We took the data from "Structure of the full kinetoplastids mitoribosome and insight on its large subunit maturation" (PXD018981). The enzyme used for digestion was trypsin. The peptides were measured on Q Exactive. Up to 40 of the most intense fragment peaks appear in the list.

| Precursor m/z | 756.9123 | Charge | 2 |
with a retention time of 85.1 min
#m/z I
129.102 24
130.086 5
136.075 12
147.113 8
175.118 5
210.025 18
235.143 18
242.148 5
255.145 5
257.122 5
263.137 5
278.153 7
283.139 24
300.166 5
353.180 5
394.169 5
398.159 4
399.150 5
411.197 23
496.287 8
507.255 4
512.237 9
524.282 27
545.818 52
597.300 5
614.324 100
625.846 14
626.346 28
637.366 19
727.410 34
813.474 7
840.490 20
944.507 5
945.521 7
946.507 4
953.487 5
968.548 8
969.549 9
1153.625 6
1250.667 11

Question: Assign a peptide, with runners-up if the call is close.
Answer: YVPGQQIIPPGSTR - 99%

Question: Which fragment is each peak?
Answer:
mz,ion
614.324,y6
727.410,y7
524.282,int PGQQI
283.139,int PGQ
411.197,int PGQQ
840.490,y8
637.366,int PGQQII
235.143,a2
625.846,y12²⁺
136.075,imm Y
1250.667,y12
969.549,y9 iso1
968.548,y9
1153.625,y11
175.118,y1
257.122,int QQ
242.148,int QI
263.137,b2
597.300,y6-NH3

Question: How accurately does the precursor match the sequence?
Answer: Error in ppm: +0.3 (calculated m/z 756.9121).

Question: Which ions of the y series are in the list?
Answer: y1, y6, y7, y8, y9, y11 and y12.

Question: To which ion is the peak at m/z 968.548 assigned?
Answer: Peak at m/z 968.548, assigned y9: the last 9 residues (QIIPPGSTR), charge 1+.

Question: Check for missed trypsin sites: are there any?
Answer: No, none.